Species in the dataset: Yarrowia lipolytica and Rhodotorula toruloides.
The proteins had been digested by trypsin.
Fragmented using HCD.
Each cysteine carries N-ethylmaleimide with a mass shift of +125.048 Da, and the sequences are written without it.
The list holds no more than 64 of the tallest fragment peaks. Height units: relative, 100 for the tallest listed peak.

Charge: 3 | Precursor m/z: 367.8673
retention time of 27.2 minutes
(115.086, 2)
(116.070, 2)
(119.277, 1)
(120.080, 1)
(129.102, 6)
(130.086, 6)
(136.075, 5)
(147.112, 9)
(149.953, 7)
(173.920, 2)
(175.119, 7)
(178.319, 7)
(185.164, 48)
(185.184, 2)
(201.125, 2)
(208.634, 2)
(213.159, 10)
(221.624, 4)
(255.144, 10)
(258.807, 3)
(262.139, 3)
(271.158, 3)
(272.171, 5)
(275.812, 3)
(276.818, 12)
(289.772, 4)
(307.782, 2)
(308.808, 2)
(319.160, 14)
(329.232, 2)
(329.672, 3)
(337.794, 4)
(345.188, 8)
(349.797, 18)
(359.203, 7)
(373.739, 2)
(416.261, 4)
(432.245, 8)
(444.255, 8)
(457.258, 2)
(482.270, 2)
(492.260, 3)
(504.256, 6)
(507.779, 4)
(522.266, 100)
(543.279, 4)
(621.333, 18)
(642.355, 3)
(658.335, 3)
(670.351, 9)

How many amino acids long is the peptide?
Peptide length = 10 residues.

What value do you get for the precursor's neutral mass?
From (m/z − 1.00728) × 3 we get 1100.580 Da.

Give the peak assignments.
147.11 → y1
262.14 → y2
319.16 → y3
432.25 → y4
658.34 → y6
329.67 → y6 2+
457.26 → y8 2+
507.78 → y9 2+
345.19 → b3
444.26 → b4
271.16 → b5 2+
670.35 → b6
129.10 → y1-H2O
130.09 → y1-NH3
543.28 → y5-H2O
416.26 → a4
642.36 → a6
482.27 → int(RVPE)

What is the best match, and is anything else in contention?
STRVPEIGDK
Match confidence: 0.99

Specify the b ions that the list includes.
b3, b4, b5 and b6.